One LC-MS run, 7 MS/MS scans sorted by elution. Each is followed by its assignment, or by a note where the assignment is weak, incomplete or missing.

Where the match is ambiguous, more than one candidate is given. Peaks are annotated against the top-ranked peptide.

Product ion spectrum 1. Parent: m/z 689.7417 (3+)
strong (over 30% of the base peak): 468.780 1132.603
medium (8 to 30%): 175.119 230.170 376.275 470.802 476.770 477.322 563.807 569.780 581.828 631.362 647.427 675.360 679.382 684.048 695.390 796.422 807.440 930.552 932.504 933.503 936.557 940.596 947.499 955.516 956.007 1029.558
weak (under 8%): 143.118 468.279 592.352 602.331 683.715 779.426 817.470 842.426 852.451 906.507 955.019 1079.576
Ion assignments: 470.802 is b5^2 | 376.275 is y1 | 940.596 is b5 | 230.170 is cleaved tag | 563.807 is y8^2 | 1029.558 is y7 | 933.503 is y6 13C | 932.504 is y6
Top hit: [TMT6plex]-K[TMT6plex]GAPQPPPLEGC[Carbamidomethyl]K[TMT6plex] with an M+1 precursor (confidence 0.70)
Precursor neutral mass: 2066.203 Da (M+1 peak)

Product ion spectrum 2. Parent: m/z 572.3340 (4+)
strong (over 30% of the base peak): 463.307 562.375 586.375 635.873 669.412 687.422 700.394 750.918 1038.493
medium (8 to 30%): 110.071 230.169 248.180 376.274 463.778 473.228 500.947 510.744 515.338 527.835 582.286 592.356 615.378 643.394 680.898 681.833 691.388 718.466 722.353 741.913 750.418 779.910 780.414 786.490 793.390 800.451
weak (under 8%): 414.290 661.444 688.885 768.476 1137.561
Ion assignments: 750.918 is y8^2 | 635.873 is y6^2 | 687.422 is b5 | 700.394 is y7^2 | 586.375 is b4 | 669.412 is b5-H2O | 376.274 is y1 | 592.356 is y5^2 | 515.338 is b3 | 800.451 is y9^2 | 230.169 is cleaved tag | 786.490 is b6 | 500.947 is y8^3 | 741.913 is y8-H2O^2 | 691.388 is y7-H2O^2 | 414.290 is b2 | 768.476 is b6-H2O
Top hit: [TMT6plex]-ALTATVTESE[Carbamidomethyl]TYK[TMT6plex]K[TMT6plex] (confidence 0.40)
Precursor neutral mass: 2285.307 Da

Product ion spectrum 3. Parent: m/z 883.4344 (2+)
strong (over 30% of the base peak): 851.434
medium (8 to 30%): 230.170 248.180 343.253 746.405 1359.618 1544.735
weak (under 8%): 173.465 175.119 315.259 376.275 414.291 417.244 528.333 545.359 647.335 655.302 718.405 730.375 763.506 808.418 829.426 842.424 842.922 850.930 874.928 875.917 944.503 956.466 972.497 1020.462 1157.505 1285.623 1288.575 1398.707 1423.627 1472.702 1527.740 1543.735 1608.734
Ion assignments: 851.434 is prec-CH4SO^2 | 230.170 is cleaved tag | 1359.618 is y11-CH4SO | 343.253 is b1 | 746.405 is b4 | 175.119 is y1 | 956.466 is y8-CH4SO | 315.259 is a1 | 718.405 is a4 | 972.497 is b6 | 417.244 is y3 | 528.333 is b3 | 414.291 is b2 | 1288.575 is y10-CH4SO | 1285.623 is b9-CH4SO | 730.375 is y6-CH4SO | 944.503 is a6 | 1020.462 is y8 | 1398.707 is b10-CH4SO | 874.928 is prec-NH3^2 | 647.335 is y5
Top hit: [TMT6plex]-IANW[Dioxidation]PEM[Oxidation]TEIER (confidence 0.90)
Mods: a TMT 6/10/11-plex tag on the N-terminus, dioxidation on W4 and oxidation on M7 | Molecular formula: C73[13C]4H121N18[15N]O26S | Error: -0.7 ppm | Intensity explained: 73% | Bond coverage: 8 of 11 | Species: Chaetomium thermophilum | Precursor neutral mass: 1764.854 Da

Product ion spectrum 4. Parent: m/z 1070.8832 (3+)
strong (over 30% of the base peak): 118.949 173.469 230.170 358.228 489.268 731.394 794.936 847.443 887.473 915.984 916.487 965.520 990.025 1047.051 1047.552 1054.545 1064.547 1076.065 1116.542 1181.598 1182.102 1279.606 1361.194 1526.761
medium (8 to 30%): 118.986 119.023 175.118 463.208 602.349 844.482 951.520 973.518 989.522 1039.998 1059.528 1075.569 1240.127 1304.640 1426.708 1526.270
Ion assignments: 847.443 is y8 | 230.170 is cleaved tag | 1182.102 is b17^2 13C | 1047.552 is b14^2 13C | 965.520 is b13^2 | 358.228 is b1 | 1064.547 is prec-NH3^3 | 1116.542 is y11 | 731.394 is b4 | 916.487 is b12^2 13C | 887.473 is b11^2 | 1076.065 is b15^2 13C | 1279.606 is y12 | 990.025 is y17^2 13C | 915.984 is b12^2 | 489.268 is b2 | 1047.051 is b14^2 | 1181.598 is b17^2 | 794.936 is b9^2 | 602.349 is b3 | 1075.569 is b15^2 | 973.518 is b6 | 463.208 is y4 | 989.522 is y17^2 | 175.118 is y1 | 1059.528 is y10 | 844.482 is b5
Top hit: [TMT6plex]-QMLEIEEEK[TMT6plex]GQGVYGPDSLAIGC[Carbamidomethyl]AR with an M+2 precursor (confidence 0.99)
Mods: a TMT 6/10/11-plex tag on the N-terminus, a TMT 6/10/11-plex tag on K9 and carbamidomethylation on C23 | Molecular formula: C132[13C]8H228N34[15N]2O45S2 | Intensity explained: 72% | Bond coverage: 16 of 24 | Species: Chaetomium thermophilum | Precursor neutral mass: 3209.628 Da (M+2 peak)

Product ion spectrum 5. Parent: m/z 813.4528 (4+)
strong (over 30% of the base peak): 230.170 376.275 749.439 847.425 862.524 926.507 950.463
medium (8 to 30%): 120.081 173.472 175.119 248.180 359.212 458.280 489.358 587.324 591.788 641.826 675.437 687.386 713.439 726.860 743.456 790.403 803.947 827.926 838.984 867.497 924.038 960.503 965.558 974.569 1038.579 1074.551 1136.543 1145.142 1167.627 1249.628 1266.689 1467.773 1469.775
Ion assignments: 847.425 is y8 | 230.170 is cleaved tag | 862.524 is b6 | 749.439 is b5 | 924.038 is b13^2 | 965.558 is y16^2 | 838.984 is b11^2 | 1074.551 is y10 | 120.081 is immonium F | 790.403 is y7 | 960.503 is y9 | 1145.142 is b17^2 | 974.569 is b14^2 | 175.119 is y1 | 867.497 is b12^2
Top hit: [TMT6plex]-IFTSALVEDNK[TMT6plex]GLTVQNIGSQSAELR with an M+2 precursor (confidence 0.90)
Mods: a TMT 6/10/11-plex tag on the N-terminus and a TMT 6/10/11-plex tag on K11 | Molecular formula: C136[13C]8H240N36[15N]2O46 | Intensity explained: 43% | Bond coverage: 12 of 25 | Species: Chaetomium thermophilum | Precursor neutral mass: 3249.782 Da (M+2 peak)

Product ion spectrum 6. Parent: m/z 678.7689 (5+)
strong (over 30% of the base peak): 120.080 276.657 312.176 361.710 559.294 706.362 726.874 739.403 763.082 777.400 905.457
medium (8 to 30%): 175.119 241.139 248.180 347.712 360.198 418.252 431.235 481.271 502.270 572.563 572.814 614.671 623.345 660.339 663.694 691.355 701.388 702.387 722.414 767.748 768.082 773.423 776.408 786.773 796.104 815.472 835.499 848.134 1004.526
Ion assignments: 559.294 is y6 | 763.082 is b17^3 | 312.176 is b4^2 | 706.362 is y7 | 361.710 is b5^2 | 120.080 is immonium F | 905.457 is y10 | 739.403 is b16^3 | 276.657 is b3^2 | 777.400 is y8 | 722.414 is b5 | 1004.526 is y11 | 431.235 is y4 | 796.104 is b18^3 | 835.499 is b6 | 623.345 is b4 | 502.270 is y5 | 481.271 is b2 | 175.119 is y1 | 241.139 is b2^2 | 360.198 is y3 | 663.694 is b14^3 | 701.388 is y15^2 | 418.252 is b6^2 | 614.671 is b13^3 | 848.134 is b20^3
Top hit: [TMT6plex]-NHAAVLPDAN[Deamidated]K[TMT6plex]NHFLNAVVGAAFGAAGQR (confidence 0.30) / [TMT6plex]-NHAAVLPDANK[TMT6plex]N[Deamidated]HFLNAVVGAAFGAAGQR (confidence 0.30) / [TMT6plex]-NHAAVLPDANK[TMT6plex]NHFLN[Deamidated]AVVGAAFGAAGQR (confidence 0.30)
The site of the modification is ambiguous.
Species: Chaetomium thermophilum | Precursor neutral mass: 3388.808 Da

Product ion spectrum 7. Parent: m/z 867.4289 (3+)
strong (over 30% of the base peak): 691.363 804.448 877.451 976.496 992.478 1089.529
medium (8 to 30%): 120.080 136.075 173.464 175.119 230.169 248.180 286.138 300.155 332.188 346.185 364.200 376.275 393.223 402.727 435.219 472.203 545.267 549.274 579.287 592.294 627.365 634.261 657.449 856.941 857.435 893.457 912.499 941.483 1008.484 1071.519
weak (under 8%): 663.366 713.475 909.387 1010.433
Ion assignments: 1089.529 is y10 | 691.363 is b5 | 976.496 is b8 | 877.451 is y8 | 804.448 is b6 | 992.478 is y9 | 545.267 is y10^2 | 136.075 is immonium Y | 286.138 is IGD internal | 393.223 is y3 | 230.169 is cleaved tag | 175.119 is y1 | 912.499 is b8-CH4SO | 120.080 is immonium F | 1071.519 is y10-H2O | 592.294 is b4 | 300.155 is DLA internal | 579.287 is y5 | 627.365 is b5-CH4SO | 663.366 is a5
Top hit: [TMT6plex]-ASM[Oxidation]GVIGDLADAYPN[Deamidated]GQLADAFR with an M+2 precursor (confidence 0.90)
Mods: a TMT 6/10/11-plex tag on the N-terminus, oxidation on M3 and deamidation on N15 | Molecular formula: C110[13C]4H177N28[15N]O38S | Intensity explained: 67% | Bond coverage: 10 of 22 | Species: Chaetomium thermophilum | Precursor neutral mass: 2599.265 Da (M+2 peak)

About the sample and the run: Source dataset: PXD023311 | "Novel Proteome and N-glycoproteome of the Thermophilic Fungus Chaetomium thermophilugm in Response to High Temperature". The sample was prepared from Thermochaetoides thermophila. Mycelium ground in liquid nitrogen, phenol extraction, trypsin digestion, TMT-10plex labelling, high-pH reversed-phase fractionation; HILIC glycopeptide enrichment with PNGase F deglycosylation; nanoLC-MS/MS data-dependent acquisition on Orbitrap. Experimental condition: strain: CGMCC 3.17990; material: mycelium; medium: CCM medium; time: 3 days growth; temperature: 30, 50 and 55 °C mixed in one TMT set; fraction: 13. The digest was prepared with trypsin. Spectra were recorded on Q Exactive Plus using HCD fragmentation.